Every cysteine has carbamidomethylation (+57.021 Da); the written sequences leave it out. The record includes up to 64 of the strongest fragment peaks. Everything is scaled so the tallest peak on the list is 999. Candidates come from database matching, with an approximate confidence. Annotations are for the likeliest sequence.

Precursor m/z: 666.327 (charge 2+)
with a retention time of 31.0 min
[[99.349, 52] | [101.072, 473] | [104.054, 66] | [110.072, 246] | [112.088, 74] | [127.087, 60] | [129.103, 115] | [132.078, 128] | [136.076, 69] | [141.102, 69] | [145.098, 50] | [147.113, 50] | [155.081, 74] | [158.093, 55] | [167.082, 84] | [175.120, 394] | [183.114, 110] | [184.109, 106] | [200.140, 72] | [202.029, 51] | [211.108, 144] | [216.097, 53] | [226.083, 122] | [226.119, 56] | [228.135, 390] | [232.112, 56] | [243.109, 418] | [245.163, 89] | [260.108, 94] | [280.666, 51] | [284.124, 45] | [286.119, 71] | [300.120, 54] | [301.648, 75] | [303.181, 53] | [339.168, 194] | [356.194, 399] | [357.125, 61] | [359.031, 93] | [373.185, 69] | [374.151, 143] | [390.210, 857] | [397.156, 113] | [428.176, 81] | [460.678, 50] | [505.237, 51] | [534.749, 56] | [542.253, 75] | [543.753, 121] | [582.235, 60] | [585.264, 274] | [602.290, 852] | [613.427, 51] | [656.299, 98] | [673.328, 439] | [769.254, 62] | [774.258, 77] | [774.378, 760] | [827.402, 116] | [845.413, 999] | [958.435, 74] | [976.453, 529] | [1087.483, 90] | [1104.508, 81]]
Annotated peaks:
y_1: 175.12
y_2: 303.18
y_3: 390.21
y_4: 505.24
y_5: 602.29
y_6: 673.33
y_7: 774.38
y_8: 845.41
y_9: 976.45
y_10: 1104.51
b_2: 228.14
b_3: 356.19
b_8: 827.40
y_1-NH3: 158.09
y_3-NH3: 373.19
y_5-NH3: 585.26
y_6-NH3: 656.30
y_9-H2O: 958.44
y_10-NH3: 1087.48
y_10-H2O++: 543.75
b_2-NH3: 211.11
b_3-NH3: 339.17
a_2: 200.14
int(SQ): 216.10
int(QM-CO): 232.11
int(NQ): 243.11
int(QM): 260.11
int(APD): 284.12
int(PDS): 300.12
int(NQM): 374.15
int(PDSQ): 428.18
imm. Q: 101.07
imm. M: 104.05
imm. R-NH3: 112.09
Possible sequences:
  INQMATAPDSQR: confident
PTMs: none | Chemical formula: C53H90N18O20S | Calculated mass: 1330.6299 Da | Explained intensity: 78% | Organism: Homo sapiens | Stretches of unproven order: I1-N2

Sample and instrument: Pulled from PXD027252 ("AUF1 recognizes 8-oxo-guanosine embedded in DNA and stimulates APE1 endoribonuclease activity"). The analysed material came from Homo sapiens. Cleaved with trypsin. Mass spectrometer: Q Exactive. Fragmentation method: HCD.